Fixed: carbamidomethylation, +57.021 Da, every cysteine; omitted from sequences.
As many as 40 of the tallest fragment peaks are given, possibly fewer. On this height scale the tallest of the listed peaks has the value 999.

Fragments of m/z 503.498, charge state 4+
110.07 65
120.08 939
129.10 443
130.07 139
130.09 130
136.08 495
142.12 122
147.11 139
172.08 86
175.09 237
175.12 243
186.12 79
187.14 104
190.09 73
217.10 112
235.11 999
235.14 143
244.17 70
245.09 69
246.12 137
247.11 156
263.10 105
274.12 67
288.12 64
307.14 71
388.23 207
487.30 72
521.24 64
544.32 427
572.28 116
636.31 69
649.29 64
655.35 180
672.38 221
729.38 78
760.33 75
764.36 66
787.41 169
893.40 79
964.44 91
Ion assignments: {"175.12": "y1 +R", "388.23": "y3 +NV", "487.30": "y4 +V", "544.32": "y5 +G", "672.38": "y6 +Q", "787.41": "y7 +D", "729.38": "y13 2+", "263.10": "b2 +DF", "655.35": "y6-NH3", "245.09": "b2-H2O", "235.11": "a2", "186.12": "internal GK", "120.08": "imm F", "136.08": "imm Y"}
Call: DFQYVDRDGKDQGVNVR
Confidence: 0.99
Chemical formula: C85H131N27O30; Theoretical neutral mass: 2009.9555 Da; Organism: Mus musculus; Residues the ladder does not order: D1-F2, Q3-Y4, V5-K10, N15-V16

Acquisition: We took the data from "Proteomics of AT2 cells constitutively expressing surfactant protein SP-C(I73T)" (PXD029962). Organism of origin: Mus musculus. Sample details: strain: C57BL/6J; material: isolated lung alveolar type 2 cells; genotype: Sftpc I73T knock-in (I73T/CreERT). Proteins were digested with trypsin. Precursors were fragmented using HCD; instrument: Q Exactive HF.